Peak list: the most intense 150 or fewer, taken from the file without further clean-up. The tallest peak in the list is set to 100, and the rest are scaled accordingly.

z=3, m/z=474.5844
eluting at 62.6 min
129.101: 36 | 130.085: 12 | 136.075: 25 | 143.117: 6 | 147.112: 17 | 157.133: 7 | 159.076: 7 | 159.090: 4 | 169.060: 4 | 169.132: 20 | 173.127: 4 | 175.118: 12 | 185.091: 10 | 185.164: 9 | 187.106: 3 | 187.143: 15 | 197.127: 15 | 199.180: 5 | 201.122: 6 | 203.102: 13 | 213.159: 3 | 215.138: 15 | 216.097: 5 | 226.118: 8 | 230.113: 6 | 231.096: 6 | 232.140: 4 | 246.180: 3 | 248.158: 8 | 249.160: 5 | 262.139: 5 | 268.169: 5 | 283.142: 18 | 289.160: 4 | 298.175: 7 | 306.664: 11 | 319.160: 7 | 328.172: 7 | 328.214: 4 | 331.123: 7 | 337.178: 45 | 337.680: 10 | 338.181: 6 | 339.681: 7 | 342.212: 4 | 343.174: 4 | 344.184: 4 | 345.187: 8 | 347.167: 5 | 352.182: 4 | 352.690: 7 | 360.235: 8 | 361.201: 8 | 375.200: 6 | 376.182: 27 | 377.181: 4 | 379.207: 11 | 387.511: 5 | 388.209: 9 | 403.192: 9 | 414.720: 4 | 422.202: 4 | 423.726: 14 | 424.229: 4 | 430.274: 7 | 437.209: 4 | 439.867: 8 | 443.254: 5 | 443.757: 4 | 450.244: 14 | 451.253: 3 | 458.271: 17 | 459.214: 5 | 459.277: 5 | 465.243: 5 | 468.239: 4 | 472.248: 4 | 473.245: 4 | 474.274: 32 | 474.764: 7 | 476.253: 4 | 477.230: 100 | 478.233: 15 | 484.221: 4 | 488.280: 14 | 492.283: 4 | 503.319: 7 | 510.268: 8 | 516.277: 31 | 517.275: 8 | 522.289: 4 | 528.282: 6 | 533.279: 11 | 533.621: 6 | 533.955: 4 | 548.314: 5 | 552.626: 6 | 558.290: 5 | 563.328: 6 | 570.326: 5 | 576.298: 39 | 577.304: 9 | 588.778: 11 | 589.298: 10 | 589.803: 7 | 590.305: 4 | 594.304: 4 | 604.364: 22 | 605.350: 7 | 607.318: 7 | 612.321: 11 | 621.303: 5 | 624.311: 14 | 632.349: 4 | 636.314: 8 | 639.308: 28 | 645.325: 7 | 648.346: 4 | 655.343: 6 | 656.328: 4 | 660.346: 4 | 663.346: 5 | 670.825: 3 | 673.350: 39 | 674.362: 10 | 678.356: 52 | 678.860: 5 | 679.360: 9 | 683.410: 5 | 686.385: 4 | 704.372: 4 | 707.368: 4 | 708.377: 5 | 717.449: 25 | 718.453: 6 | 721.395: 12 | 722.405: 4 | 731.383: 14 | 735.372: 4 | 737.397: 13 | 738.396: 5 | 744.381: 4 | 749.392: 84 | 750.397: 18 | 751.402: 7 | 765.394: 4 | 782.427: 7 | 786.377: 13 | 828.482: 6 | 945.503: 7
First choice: AGLHALDAPVTGGDK, confident
Monoisotopic mass: 1420.7310 Da
Share of listed intensity explained: 49%
Backbone bonds with an ion: 11 of 14
Order not shown by the fragments: A1-H4
Assigned peaks:
129.101  y1-H2O
130.085  y1-NH3
147.112  y1
159.076  internal TG
169.132  internal PV-CO
173.127  internal VT-CO
197.127  internal PV
201.122  internal VT
216.097  internal TGG
230.113  y5-H2O²⁺
262.139  y2
298.175  internal PVT
319.160  y3
328.172  y7-H2O²⁺
331.123  internal TGGD
337.178  y7²⁺
337.680  y7²⁺ isotope
338.181  y7²⁺ 2nd isotope
339.681  b7²⁺
361.201  b4-H2O
375.200  b8²⁺
376.182  y4
377.181  y4 isotope
379.207  b4
414.720  b9-H2O²⁺
423.726  b9²⁺
424.229  b9²⁺ isotope
450.244  b5
459.214  y5-H2O
477.230  y5
478.233  y5 isotope
558.290  y6-H2O
563.328  b6
576.298  y6
577.304  y6 isotope
655.343  y7-H2O
656.328  y7-NH3
660.346  b7-H2O
673.350  y7
678.356  b7
679.360  b7 isotope
721.395  a8
722.405  a8 isotope
731.383  b8-H2O
744.381  y8
749.392  b8
750.397  b8 isotope
751.402  b8 2nd isotope

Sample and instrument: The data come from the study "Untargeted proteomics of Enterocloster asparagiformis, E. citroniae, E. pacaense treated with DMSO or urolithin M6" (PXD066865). Sample conditions: material: cell lysate; treatment: vehicle (DMSO); time: 4 h. Digest: trypsin. Instrument | Orbitrap Fusion.